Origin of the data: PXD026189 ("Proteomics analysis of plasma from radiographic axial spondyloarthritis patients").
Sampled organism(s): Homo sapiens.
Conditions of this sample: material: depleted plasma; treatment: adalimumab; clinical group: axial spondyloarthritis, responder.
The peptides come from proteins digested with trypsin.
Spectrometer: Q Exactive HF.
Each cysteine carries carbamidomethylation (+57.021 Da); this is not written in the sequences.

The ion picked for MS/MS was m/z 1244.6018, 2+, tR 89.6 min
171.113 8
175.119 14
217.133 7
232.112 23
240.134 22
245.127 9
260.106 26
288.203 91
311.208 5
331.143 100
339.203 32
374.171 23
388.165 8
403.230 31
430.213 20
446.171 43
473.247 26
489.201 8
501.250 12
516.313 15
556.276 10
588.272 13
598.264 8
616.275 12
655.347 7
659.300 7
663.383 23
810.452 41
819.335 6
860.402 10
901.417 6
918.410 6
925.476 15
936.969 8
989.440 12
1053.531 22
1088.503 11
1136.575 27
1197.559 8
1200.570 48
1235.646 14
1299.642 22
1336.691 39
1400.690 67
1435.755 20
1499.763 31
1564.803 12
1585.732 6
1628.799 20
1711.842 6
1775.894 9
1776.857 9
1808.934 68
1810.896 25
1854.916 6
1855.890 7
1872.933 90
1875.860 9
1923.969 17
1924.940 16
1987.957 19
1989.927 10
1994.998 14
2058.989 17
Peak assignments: b3 at 331.143, y2 at 288.203, y15 at 1872.933, y15-CH4SO at 1808.934, y11 at 1400.690, y9 at 1200.570, CVAD internal at 446.171, y6 at 810.452, y11-CH4SO at 1336.691, y12 at 1499.763, y3 at 403.230, y9-CH4SO at 1136.575, CV internal at 260.106, CV-CO internal at 232.112, PFE internal at 374.171, y5 at 663.383, y8 at 1053.531, y10 at 1299.642, y12-CH4SO at 1435.755, y13 at 1628.799, b4 at 430.213, y16 at 1987.957, y17 at 2058.989, y7 at 925.476, y4 at 516.313, y17-CH4SO at 1994.998, y10-CH4SO at 1235.646, y1 at 175.119, y13-CH4SO at 1564.803, b9 at 989.440, b5 at 501.250, b6 at 616.275, b10 at 1088.503, b8 at 860.402, PF internal at 245.127, DPFE internal at 489.201, y15 2+ at 936.969, b6-H2O at 598.264, b2 at 171.113, y15-NH3 at 1855.890, PF-CO internal at 217.133, y15-H2O at 1854.916
Top hit: GICVADPFEVTVM[Oxidation]QDFFIDLR
Conf.: 99%
Modifications: oxidation on M13
Formula: C112H170N26O34S2
Precursor error: +3.1 ppm
Explained intensity: 81%
Source protein: Complement C3 (C3, P01024)
Position in protein: 814-834
Measured neutral mass: 2487.189 Da
Stretches of unproven order: G1-I2, P7-F8